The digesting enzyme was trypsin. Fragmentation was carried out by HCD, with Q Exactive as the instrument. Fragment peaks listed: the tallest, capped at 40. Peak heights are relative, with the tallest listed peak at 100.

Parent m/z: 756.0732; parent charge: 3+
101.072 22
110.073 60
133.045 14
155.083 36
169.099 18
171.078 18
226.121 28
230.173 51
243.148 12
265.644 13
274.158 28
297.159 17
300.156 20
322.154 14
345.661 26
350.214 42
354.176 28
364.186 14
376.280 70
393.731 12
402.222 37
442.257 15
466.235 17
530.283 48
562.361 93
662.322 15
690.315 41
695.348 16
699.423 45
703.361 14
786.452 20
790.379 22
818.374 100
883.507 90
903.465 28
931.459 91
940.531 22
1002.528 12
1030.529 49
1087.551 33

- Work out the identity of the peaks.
  * 376.28 = y(1)
* 562.36 = y(2)
* 699.42 = y(3)
* 350.21 = y(3) 2+
* 786.45 = y(4)
* 393.73 = y(4) 2+
* 883.51 = y(5)
* 442.26 = y(5) 2+
* 402.22 = b(2)
* 530.28 = b(3)
* 690.32 = b(4)
* 818.37 = b(5)
* 931.46 = b(6)
* 1030.53 = b(7)
* 1087.55 = b(8)
* 662.32 = a(4)
* 790.38 = a(5)
* 903.47 = a(6)
* 1002.53 = a(7)
* 155.08 = GP internal
* 169.10 = PA internal
* 226.12 = QP internal
* 297.16 = PAQ internal
* 322.15 = PSH internal
* 101.07 = Imm-Q
* 110.07 = Imm-H
* 133.05 = Imm-C(cam)
* 230.17 = whole tag

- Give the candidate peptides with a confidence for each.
  (+229.16)-GDQC(+57.02)QLVGPAQPSHWK(+229.16) - 99%

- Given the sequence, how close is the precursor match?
  Error +10.9 ppm vs. calculated m/z 756.0649.

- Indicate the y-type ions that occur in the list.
  y1, y2, y3, y4 and y5.